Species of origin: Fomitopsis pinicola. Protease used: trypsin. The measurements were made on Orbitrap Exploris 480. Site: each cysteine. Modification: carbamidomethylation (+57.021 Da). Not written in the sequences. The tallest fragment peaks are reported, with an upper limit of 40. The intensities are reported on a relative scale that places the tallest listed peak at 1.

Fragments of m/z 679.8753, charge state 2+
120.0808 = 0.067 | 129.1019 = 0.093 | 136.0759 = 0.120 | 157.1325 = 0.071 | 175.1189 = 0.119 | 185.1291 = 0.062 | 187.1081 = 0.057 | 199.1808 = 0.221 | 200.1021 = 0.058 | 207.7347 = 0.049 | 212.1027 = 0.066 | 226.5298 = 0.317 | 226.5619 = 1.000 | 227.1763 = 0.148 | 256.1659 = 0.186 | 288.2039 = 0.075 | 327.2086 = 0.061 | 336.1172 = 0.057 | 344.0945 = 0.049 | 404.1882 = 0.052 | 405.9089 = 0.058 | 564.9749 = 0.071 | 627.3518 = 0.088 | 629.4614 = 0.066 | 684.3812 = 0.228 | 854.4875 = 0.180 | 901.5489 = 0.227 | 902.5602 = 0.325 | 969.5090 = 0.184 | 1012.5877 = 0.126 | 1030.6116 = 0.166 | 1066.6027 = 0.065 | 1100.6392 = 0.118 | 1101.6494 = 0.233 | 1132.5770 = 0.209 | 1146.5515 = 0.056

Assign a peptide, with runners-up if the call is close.
* ILYDGLGPNALGR (0.99)

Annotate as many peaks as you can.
{"684.3812": "y7", "199.1808": "a2", "1132.5770": "y11", "969.5090": "y10", "854.4875": "y9", "227.1763": "b2", "136.0759": "immonium Y", "175.1189": "y1", "627.3518": "y6", "336.1172": "YDG internal"}

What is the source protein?
SGNH hydrolase (DAEQUDRAFT_733329, A0A165L1W4, Daedalea quercina), residues 260 to 272; number of other genes with the same peptide: 1.